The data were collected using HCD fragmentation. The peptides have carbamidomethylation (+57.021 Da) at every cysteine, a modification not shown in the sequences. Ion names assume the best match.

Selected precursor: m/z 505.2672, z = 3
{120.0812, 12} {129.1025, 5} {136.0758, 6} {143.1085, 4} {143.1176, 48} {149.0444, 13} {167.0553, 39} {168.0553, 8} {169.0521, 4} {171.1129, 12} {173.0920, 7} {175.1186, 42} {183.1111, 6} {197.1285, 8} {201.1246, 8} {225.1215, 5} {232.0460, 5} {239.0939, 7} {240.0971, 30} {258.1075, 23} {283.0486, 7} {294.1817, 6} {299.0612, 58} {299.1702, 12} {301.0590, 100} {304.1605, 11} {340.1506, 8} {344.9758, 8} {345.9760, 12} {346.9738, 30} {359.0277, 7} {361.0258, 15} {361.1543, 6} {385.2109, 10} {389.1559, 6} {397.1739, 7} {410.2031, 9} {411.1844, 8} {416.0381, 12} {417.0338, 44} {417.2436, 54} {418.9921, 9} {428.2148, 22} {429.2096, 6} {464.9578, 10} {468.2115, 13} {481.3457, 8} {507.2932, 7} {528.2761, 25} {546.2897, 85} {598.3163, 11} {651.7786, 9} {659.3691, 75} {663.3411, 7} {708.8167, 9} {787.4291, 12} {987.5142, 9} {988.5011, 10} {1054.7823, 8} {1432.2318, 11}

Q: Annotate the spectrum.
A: {"y1 +R": 175.1186, "y2 +E": 304.1605, "y3 +L": 417.2436, "y4 +E": 546.2897, "y5 +L": 659.3691, "y6 +Q": 787.4291, "y8 +AE": 987.5142, "b2 +GL": 171.1129, "b3 +Q": 299.1702, "b4 +E": 428.2148, "b6 +VA": 598.3163, "y4-H2O": 528.2761, "y6-H2O++": 385.2109, "y11-H2O++": 663.3411, "b4-H2O": 410.2031, "b4-NH3": 411.1844, "a2": 143.1176, "int(QE-H2O)": 240.0971, "int(QE)": 258.1075}

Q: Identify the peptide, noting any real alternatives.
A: GLQEVAEQLELER 0.99

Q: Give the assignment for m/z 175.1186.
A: The ion y1 gives the peak at m/z 175.1186; it corresponds to the last residue (R), charge 1+.

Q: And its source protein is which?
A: CCR4-NOT transcription complex subunit 7 (CNOT7, Q9UIV1), residues 208 to 220.

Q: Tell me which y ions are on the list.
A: y1, y2, y3, y4, y5, y6 and y8.